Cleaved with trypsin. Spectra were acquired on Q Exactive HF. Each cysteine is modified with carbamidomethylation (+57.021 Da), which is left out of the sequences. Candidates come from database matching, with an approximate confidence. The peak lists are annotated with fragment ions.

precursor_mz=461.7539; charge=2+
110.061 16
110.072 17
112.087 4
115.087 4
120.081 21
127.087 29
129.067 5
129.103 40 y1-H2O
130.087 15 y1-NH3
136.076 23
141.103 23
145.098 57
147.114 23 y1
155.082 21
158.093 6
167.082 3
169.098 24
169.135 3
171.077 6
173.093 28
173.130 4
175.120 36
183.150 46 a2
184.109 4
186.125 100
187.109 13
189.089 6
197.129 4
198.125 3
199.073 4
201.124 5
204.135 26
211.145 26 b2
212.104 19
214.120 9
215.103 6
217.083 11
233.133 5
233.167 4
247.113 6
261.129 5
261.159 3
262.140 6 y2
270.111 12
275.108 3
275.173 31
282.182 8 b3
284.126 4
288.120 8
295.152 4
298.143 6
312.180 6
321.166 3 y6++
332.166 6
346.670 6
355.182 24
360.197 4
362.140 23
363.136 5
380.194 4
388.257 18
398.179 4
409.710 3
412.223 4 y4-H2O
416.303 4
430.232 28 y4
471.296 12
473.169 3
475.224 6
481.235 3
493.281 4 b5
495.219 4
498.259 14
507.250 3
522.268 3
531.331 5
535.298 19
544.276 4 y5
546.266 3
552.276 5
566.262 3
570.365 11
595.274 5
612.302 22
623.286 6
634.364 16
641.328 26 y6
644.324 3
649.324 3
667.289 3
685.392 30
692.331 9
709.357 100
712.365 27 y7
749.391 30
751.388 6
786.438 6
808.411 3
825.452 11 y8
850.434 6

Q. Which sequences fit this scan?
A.
#1 PLAPNPADK [confident, 99%]

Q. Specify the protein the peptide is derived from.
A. Laminin subunit gamma-1 (LAMC1, P11047), residues 872 to 880; number of other genes with the same peptide: 1.

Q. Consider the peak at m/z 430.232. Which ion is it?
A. m/z: 430.232 | Ion: y4 | Description: the last 4 residues (PADK), charge 1+

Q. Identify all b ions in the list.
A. b2, b3 and b5.

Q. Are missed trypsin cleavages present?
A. Missed sites: 0.